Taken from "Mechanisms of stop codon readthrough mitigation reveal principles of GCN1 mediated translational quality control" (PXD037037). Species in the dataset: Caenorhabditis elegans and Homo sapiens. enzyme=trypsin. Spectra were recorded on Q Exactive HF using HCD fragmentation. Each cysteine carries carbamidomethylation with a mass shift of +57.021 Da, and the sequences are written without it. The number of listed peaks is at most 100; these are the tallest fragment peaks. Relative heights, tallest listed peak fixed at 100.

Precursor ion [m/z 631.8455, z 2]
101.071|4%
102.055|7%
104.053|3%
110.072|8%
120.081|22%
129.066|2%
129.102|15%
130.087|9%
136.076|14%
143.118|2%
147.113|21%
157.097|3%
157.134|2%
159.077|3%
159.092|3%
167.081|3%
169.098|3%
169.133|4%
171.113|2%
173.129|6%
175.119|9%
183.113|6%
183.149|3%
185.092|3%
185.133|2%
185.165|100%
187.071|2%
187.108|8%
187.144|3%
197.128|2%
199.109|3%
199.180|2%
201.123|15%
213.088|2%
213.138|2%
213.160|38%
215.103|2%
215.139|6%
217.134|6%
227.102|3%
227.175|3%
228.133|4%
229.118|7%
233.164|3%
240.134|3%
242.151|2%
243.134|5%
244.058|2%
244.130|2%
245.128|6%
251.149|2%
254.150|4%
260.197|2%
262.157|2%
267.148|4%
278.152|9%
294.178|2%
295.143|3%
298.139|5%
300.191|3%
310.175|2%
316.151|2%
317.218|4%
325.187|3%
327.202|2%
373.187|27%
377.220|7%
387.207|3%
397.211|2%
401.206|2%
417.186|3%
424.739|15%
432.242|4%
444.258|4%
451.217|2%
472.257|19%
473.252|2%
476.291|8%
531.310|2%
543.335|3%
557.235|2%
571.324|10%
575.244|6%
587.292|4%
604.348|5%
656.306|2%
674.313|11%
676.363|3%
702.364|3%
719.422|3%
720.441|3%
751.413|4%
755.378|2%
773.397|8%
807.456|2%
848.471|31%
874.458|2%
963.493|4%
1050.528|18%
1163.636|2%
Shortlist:
  VLSDPFQVVMK, 99%
Modifications: none
Formula: C58H95N13O16S
Calculated monoisotopic mass: 1261.6740 Da
Precursor error: +1.9 ppm
Matched intensity: 65%
Bonds covered: 9 of 10
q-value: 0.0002
Organism: Caenorhabditis elegans
Observed mass: 1261.676 Da
Labelled peaks: 185.17: a2, 213.16: b2, 848.47: y7, 373.19: PFQ internal, 120.08: Imm-F, 147.11: y1, 472.26: PFQV internal, 1050.53: y9, 129.10: y1-H2O, 201.12: LS internal, 424.74: y7^2, 571.32: PFQVV internal, 130.09: y1-NH3, 278.15: y2, 476.29: y4, 377.22: y3, 183.11: LS-H2O internal, 173.13: LS-CO internal, 217.13: PF-CO internal, 245.13: PF internal, 604.35: y5, 298.14: LSD-H2O internal, 963.49: y8, 101.07: Imm-Q, 228.13: QV internal, 751.41: y6, 104.05: Imm-M, 300.19: b3, 185.09: DP-CO internal, 702.36: PFQVVM internal, 327.20: QVV internal, 316.15: LSD internal, 213.09: DP internal, 473.25: y8-H2O^2, 397.21: b4-H2O